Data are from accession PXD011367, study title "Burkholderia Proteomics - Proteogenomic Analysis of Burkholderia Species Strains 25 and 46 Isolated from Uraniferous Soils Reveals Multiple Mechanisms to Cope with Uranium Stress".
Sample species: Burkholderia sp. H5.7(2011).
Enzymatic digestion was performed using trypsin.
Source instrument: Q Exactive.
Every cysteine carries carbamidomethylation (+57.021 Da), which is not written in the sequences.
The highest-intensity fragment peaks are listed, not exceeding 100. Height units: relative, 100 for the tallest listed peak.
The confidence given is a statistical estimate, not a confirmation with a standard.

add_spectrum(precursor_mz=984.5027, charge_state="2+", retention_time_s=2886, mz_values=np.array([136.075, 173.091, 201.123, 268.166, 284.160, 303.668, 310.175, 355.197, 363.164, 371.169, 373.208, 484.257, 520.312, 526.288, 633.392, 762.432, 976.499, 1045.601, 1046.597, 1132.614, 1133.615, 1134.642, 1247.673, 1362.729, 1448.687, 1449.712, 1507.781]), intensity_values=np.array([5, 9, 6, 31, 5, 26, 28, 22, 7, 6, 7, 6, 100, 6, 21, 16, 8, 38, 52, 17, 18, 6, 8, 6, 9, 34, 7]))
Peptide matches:
1. ATLSFSDNSPSVELPIYK [good, 90%]
Elemental formula: C89H138N20O30
Calculated mass: 1966.9888 Da
Error: +1.1 ppm
Matched intensity: 67%
Bond coverage: 8 of 17
Observed mass: 1966.991 Da
Annotated peaks:
Y immonium: 136.075
b2: 173.091
int. LS: 201.123
b3-H2O: 268.166
int. PSV: 284.160
y2: 310.175
b4-H2O: 355.197
b4: 373.208
y4: 520.312
int. PSVEL: 526.288
y5: 633.392
y6: 762.432
y9: 1045.601
y10: 1132.614
y10 isotope: 1133.615
b14: 1448.687